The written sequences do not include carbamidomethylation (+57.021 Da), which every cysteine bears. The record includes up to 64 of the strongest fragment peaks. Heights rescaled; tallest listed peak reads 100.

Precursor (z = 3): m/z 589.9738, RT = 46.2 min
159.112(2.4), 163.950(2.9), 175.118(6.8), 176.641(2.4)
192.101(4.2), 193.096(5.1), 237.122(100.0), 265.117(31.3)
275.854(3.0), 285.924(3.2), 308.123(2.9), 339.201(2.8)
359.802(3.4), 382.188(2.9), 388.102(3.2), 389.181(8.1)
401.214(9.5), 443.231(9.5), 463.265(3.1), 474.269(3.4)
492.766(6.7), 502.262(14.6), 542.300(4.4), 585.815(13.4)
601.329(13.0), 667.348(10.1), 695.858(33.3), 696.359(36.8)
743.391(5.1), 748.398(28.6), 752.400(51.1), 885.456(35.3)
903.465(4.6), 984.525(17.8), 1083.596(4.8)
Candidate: TYLGYSVVHFVTPER (very strong)
PTMs: none
Elemental formula: C83H122N20O23
Calculated mass: 1766.8992 Da
Error: +0.2 ppm
Bond coverage: 12 of 14
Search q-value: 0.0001
Protein: Propane 2-monooxygenase operon transcriptional activator MimR (mimR, A0QTU7)
Location: 355-369
Measured neutral mass: 1766.900 Da
Peaks accounted for:
237.122	a2
752.400	y13^2
696.359	y12^2 iso1
885.456	y7
695.858	y12^2
265.117	b2
748.398	y6
984.525	y8
502.262	y4
585.815	y10^2
601.329	y5
667.348	y11^2
401.214	y3
443.231	y7^2
175.118	y1
492.766	y8^2
743.391	y13-H2O^2
1083.596	y9
542.300	y9^2
308.123	internal GYS

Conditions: Source species: Mycolicibacterium smegmatis. Anti-FLAG M2 resin immunoprecipitation from lysates, elution with 3x FLAG peptide, tryptic digestion; nanoLC on Acclaim PepMap100 50 cm column coupled to Orbitrap Fusion Lumos, label-free. Sample conditions: material: cells; genotype: ApeB-FLAG; treatment: anhydrotetracycline induction; dose: 10 ng/mL anhydrotetracycline; time: stationary phase (24 h); medium: Middlebrook 7H9 with 0.2% glycerol and 0.05% Tween 80; extract: anti-FLAG immunoprecipitation eluate. The proteins had been digested by trypsin. Mass spectrometer Orbitrap Fusion Lumos, fragmentation HCD.